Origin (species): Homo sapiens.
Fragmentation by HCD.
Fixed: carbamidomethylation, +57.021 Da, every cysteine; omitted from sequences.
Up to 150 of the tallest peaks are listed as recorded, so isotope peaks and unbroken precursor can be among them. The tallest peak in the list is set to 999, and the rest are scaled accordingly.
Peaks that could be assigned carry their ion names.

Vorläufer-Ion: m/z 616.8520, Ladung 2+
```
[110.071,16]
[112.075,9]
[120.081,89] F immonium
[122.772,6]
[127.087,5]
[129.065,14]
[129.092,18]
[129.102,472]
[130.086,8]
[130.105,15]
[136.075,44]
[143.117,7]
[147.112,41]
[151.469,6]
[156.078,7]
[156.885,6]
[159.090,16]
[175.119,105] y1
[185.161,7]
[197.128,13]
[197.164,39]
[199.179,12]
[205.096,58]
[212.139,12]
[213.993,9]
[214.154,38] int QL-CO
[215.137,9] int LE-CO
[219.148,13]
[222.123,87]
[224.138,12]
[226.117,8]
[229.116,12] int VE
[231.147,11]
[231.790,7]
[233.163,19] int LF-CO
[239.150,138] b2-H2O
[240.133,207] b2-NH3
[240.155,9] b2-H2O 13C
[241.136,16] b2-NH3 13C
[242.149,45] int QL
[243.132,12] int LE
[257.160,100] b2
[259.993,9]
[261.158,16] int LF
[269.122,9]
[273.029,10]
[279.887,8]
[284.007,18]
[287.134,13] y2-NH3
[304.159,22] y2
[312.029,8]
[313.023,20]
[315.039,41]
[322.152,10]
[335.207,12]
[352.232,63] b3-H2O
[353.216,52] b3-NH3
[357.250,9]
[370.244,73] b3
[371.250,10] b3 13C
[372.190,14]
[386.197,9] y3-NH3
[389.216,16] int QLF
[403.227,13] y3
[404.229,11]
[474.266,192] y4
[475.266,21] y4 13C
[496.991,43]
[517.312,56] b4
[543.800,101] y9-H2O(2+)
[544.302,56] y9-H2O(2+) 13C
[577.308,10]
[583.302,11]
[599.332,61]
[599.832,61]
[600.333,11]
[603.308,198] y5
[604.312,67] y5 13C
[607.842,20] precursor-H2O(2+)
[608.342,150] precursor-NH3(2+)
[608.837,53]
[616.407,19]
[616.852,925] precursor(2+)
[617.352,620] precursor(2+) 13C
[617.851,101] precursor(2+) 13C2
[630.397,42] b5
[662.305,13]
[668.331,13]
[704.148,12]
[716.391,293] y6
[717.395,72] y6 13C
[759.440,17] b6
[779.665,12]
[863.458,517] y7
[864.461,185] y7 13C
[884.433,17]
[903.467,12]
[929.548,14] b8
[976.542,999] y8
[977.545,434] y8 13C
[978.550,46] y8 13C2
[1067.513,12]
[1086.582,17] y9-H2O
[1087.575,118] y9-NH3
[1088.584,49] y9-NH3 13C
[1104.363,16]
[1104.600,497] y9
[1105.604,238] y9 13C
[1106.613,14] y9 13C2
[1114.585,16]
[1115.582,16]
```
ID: KQLFLEAVER - secure, 99%
Modifications: none
Elemental formula: C56H93N15O16
Monoisotopic mass: 1231.6925 Da
Explained intensity: 82%
Source protein: Transport and Golgi organization protein 2 homolog (TANGO2, Q6ICL3)
Precursor neutral mass: 1231.689 Da